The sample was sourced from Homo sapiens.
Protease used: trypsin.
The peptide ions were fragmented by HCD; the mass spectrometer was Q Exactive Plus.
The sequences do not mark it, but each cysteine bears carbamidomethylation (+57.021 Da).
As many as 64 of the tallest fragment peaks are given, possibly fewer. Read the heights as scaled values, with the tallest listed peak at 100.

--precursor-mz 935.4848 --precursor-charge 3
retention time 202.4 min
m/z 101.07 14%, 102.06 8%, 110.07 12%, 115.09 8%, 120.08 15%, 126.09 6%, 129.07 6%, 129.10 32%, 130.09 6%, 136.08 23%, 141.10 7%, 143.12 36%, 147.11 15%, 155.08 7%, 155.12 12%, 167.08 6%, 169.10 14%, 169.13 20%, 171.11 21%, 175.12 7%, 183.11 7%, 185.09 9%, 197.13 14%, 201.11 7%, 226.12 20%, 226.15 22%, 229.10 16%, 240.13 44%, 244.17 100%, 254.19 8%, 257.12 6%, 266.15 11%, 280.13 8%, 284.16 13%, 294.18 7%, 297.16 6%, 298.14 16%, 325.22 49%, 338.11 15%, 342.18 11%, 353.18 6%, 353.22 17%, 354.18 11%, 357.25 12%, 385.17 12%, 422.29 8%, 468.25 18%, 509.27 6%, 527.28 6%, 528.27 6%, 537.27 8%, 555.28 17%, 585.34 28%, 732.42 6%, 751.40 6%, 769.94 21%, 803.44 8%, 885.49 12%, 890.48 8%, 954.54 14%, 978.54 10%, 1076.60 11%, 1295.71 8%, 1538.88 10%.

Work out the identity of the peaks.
{"y1 +K": 147.11, "y2 +P": 244.17, "y3 +L": 357.25, "y5 +PM": 585.34, "y6 +F": 732.42, "y7 +A": 803.44, "y8 +S": 890.48, "y14": 1538.88, "y14(2+)": 769.94, "y17(2+) +GSS": 885.49, "y19(2+) +SV": 978.54, "y21(2+) +PV": 1076.60, "b2 +AV": 171.11, "b3 +S(+79.97)": 338.11, "y1-H2O": 129.10, "y1-NH3": 130.09, "y2-H2O": 226.15, "b3-H3PO4": 240.13, "b4-H3PO4": 353.22, "b5-H3PO4": 468.25, "b6-H3PO4": 555.28, "b8-H3PO4": 751.40, "a2": 143.12, "int. SP-H2O": 167.08, "int. PV-CO": 169.13, "int. SP": 185.09, "int. PV": 197.13, "int. PM-CO": 201.11, "int. PM": 229.10, "int. SPV-H2O": 266.15, "int. SPV": 284.16, "int. PPV": 294.18, "int. PVK": 325.22, "int. PML": 342.18, "int. PVSVGS": 527.28, "immonium F": 120.08}

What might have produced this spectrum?
AVS(+79.97)LDSPVSVGSSPPVKNISAFPMLPK
P(correct): 0.95
Runners-up: none